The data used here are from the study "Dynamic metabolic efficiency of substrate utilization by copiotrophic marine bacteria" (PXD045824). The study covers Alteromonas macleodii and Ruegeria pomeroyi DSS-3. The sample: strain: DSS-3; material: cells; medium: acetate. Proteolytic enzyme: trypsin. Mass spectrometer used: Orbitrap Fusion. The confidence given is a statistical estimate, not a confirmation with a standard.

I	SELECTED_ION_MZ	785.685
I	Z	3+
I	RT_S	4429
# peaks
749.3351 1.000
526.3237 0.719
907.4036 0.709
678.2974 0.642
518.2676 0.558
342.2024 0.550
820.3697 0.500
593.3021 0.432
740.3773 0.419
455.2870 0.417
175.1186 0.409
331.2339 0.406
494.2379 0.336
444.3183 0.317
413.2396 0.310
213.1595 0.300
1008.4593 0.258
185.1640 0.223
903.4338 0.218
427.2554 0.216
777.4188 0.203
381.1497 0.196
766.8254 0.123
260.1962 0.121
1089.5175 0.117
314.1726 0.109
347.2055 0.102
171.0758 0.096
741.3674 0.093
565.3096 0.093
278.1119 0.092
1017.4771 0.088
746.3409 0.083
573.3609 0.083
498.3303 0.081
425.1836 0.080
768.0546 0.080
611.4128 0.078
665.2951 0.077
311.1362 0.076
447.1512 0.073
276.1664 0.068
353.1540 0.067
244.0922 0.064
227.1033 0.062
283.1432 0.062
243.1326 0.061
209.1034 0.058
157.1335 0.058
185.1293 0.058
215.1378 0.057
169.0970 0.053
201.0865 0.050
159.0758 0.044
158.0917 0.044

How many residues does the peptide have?
The peptide has 23 residues.

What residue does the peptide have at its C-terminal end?
Arginine (R)

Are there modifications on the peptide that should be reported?
Yes. Modification entry: carbamidomethylation on C18.

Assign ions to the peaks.
ion	m/z
y1+ +R	175.12
y2+ +T	276.17
y3+ +A	347.21
y5+ +GN	518.27
y6+ +C(cam)	678.30
y7+ +A	749.34
y8+ +A	820.37
y9+ +S	907.40
y10+ +T	1008.46
b3+ +GDA	244.09
b4+ +H	381.15
b5+ +L	494.24
b6+ +V	593.30
b7+ +F	740.38
b8+ +Y	903.43
b9+ +N	1017.48
y1-NH3+	158.09
b13-H2O++	665.30
a4+	353.15
a6+	565.31
internal-SA	159.08
internal-LV-CO	185.16
internal-AH	209.10
internal-LV	213.16
internal-YN	278.11
internal-FY-CO	283.14
internal-FY	311.14
internal-FYN	425.18

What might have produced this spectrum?
GDAHLVFYNADGSTSAAC(cam)GNATR, probability 0.99

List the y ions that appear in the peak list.
y1, y2, y3, y5, y6, y7, y8, y9 and y10.

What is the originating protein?
Diaminopimelate epimerase (dapF, Q5LX66, Ruegeria pomeroyi), residues 53 to 75.

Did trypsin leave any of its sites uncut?
Count: 0.